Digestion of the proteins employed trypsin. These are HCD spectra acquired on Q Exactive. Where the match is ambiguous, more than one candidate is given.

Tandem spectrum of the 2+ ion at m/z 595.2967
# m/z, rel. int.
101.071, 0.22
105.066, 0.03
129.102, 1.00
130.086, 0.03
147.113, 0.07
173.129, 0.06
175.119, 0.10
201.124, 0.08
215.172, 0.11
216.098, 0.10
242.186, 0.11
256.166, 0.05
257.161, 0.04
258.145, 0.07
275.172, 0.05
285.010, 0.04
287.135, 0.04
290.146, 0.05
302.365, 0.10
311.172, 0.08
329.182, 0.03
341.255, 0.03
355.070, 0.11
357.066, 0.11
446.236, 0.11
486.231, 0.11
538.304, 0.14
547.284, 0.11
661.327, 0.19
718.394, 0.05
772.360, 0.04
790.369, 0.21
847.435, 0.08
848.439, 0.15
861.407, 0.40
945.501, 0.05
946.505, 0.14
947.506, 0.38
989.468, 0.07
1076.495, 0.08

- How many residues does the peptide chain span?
  Its length is 11 residues.

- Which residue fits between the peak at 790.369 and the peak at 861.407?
  Difference 71.038, in line with alanine (A) (residue mass 71.037).

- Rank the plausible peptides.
  LSQAENTGVDR [0.99]

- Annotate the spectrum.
  101.071: immonium Q, 173.129: a2, 175.119: y1, 201.124: b2, 258.145: internal-TGV, 287.135: internal-SQA, 290.146: y2, 311.172: b3-H2O, 329.182: b3, 446.236: y4, 486.231: y9-H2O++, 547.284: y5, 661.327: y6, 772.360: y7-H2O, 790.369: y7, 861.407: y8, 989.468: y9, 1076.495: y10